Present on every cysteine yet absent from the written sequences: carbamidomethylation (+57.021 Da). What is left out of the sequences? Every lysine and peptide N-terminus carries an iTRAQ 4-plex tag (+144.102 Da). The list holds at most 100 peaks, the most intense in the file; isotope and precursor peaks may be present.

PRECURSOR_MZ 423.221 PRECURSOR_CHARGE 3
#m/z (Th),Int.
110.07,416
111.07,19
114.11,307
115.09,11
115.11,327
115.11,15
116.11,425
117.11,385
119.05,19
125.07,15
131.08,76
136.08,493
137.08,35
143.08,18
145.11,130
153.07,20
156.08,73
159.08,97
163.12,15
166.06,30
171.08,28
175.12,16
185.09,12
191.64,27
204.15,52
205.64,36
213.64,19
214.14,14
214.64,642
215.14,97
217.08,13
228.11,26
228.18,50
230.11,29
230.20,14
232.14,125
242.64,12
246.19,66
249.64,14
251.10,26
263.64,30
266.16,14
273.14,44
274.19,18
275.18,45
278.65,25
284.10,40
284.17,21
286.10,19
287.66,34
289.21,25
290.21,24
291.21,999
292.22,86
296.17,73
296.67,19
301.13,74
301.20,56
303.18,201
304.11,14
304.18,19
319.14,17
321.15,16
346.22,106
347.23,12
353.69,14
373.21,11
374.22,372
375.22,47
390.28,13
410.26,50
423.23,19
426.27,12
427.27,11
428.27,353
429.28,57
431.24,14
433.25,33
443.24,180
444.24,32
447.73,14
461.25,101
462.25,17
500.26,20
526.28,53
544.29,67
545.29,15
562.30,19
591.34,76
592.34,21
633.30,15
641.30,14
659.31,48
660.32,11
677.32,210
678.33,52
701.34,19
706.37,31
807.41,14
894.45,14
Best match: SAASTDYHK
Confidence in the match: confident, 99%
Mods: only the fixed ones
Formula: C49[13C]6H86N14[15N]2O18
Species: Mus musculus
Annotation:
mz,ion
110.07,H immonium
111.07,H immonium 13C
114.11,reporter
115.09,internal AA-CO
115.11,reporter
115.11,reporter
116.11,reporter
117.11,reporter
131.08,internal AS-CO
136.08,Y immonium
137.08,Y immonium 13C
143.08,internal AA
145.11,tag ion
159.08,internal AS
204.15,a1
214.64,y2++
215.14,y2++ 13C
217.08,internal TD
230.11,internal AAS
232.14,b1
273.14,internal YH-CO
274.19,y1-NH3
275.18,a2
286.10,internal STD-H2O
287.66,y3-NH3++
291.21,y1
292.22,y1 13C
296.17,y3++
296.67,y3++ 13C
301.13,internal YH
303.18,b2
304.11,internal STD
304.18,b2 13C
346.22,a3
347.23,a3 13C
353.69,y4++
374.22,b3
375.22,b3 13C
410.26,y2-H2O
423.23,precursor+++
428.27,y2
429.28,y2 13C
433.25,a4
443.24,b4-H2O
444.24,b4-H2O 13C
447.73,y6++
461.25,b4
462.25,b4 13C
544.29,b5-H2O
545.29,b5-H2O 13C
562.30,b5
591.34,y3
592.34,y3 13C
659.31,b6-H2O
660.32,b6-H2O 13C
677.32,b6
678.33,b6 13C
706.37,y4
807.41,y5
894.45,y6

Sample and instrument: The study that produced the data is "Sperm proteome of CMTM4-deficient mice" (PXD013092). The sample is from Mus musculus. Experimental condition: material: sperm; itraq mix: Cmtm4 knockout and wild type. Proteins were cut into peptides with trypsin. The measurements were made on Q Exactive.